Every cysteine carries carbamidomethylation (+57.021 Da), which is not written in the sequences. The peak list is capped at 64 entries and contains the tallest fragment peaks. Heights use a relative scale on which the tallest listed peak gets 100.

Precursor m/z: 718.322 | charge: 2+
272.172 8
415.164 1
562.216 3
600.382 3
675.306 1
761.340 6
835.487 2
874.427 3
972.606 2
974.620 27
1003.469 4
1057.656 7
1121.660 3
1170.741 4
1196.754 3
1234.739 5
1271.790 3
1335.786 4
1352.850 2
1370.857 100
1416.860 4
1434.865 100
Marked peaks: 272.17 -> y2, 761.34 -> y7, 874.43 -> y8, 1003.47 -> y9, 562.22 -> b5, 675.31 -> b6, 415.16 -> b4-H2O
Call: [+42.0106]-AATM[+15.9949]ELGSETDPR (prob. 90%)
Formula: C57H94N16O25S | Calculated mass: 1434.6297 Da | Intensity explained: 9% | Bond coverage: 4 of 12 | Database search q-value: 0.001 | Protein: DNA-directed RNA polymerases I and III subunit RPAC2 (LOC112280374, A0A2K1KU31) | Residues: 2-14 | Order not fixed by the main ion series: A1-M4, G7-D11, P12-R13

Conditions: Sample: Physcomitrium patens. Proteolytic enzyme: trypsin. Source instrument: LTQ Orbitrap Velos.